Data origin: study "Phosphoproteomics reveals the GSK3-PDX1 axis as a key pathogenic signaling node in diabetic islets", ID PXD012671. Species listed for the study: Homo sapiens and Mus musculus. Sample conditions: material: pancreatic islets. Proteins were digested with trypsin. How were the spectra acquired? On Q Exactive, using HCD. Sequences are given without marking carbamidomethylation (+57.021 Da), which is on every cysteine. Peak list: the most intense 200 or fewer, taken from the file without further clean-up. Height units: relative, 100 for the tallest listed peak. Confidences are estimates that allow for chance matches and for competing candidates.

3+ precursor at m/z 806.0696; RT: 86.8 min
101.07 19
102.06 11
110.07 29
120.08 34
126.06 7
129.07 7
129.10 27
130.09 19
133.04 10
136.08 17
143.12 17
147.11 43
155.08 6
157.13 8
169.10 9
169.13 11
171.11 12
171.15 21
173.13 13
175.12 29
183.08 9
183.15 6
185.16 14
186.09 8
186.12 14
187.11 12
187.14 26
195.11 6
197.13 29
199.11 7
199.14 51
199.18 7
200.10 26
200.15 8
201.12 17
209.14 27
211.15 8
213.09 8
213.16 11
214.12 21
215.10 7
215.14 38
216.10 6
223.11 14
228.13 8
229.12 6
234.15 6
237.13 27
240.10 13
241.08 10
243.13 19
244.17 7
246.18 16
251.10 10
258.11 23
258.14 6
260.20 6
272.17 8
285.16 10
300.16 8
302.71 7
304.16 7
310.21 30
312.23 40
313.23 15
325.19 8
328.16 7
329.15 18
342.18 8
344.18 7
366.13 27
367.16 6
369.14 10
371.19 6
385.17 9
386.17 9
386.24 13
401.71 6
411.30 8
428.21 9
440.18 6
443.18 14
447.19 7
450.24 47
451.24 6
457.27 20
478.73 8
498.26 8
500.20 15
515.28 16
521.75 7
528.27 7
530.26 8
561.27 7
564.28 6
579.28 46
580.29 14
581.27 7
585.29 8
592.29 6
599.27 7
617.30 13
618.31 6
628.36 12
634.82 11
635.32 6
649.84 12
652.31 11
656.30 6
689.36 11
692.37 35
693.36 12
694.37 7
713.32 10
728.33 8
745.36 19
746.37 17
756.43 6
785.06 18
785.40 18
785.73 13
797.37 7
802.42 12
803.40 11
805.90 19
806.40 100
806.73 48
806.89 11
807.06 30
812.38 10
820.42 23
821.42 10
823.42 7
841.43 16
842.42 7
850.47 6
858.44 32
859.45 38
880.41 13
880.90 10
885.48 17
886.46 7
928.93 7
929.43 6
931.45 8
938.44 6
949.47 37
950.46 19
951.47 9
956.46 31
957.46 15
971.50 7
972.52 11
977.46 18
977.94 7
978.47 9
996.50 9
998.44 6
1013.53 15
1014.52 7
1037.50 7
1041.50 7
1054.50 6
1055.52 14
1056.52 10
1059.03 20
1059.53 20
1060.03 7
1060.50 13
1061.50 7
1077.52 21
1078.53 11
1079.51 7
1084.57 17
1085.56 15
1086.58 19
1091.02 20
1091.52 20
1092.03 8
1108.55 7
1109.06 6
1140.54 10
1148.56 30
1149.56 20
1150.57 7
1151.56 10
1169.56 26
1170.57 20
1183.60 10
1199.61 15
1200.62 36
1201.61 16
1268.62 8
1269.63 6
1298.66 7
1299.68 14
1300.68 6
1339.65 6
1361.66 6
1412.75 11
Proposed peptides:
- ITLEGPTEDVNVAQEQIEGM[+15.9949]VK (very high, 99%)
Modifications: oxidation on M20; Precursor error: +1.3 ppm; Share of listed intensity explained: 33%; Bond coverage: 15 of 21
Peaks accounted for: y4 at 450.24, y5 at 579.28, y1 at 147.11, b2 at 215.14, y8 at 949.47, y6 at 692.37, b9 at 956.46, y10 at 1148.56, b3-H2O at 310.21, b2-H2O at 197.13, y1-H2O at 129.10, b11 at 1169.56, a2 at 187.14, y7 at 820.42, y9 at 1077.52, b4 at 457.27, y10 isotope at 1149.56, imm Q at 101.07, y1-NH3 at 130.09, int DVN at 329.15, y10-CH4SO at 1084.57, y5-CH4SO at 515.28, b8 at 841.43, y2 at 246.18, b9 isotope at 957.46, y9-CH4SO at 1013.53, y5 isotope at 580.29, b10 at 1055.52, int PTED at 443.18, y4-CH4SO at 386.24, y9-NH3 at 1060.50, y7-H2O at 802.42, y9 isotope at 1078.53, y7-NH3 at 803.40, imm E at 102.06, b10 isotope at 1056.52, y7 isotope at 821.42, int NVA at 285.16, b11-H2O at 1151.56, int EGPT at 385.17, int DVNV at 428.21, int QEQ at 386.17, y9-H2O 2+ at 530.26, int LEG at 300.16, y8-H2O at 931.45, b8-H2O at 823.42, y10 2nd isotope at 1150.57, int TLE at 344.18, int IEGM[+15.9949] at 447.19, y5-H2O at 561.27, b9-H2O at 938.44, y4 isotope at 451.24, y7-CH4SO at 756.43, int EQI at 371.19, y7-H2O 2+ at 401.71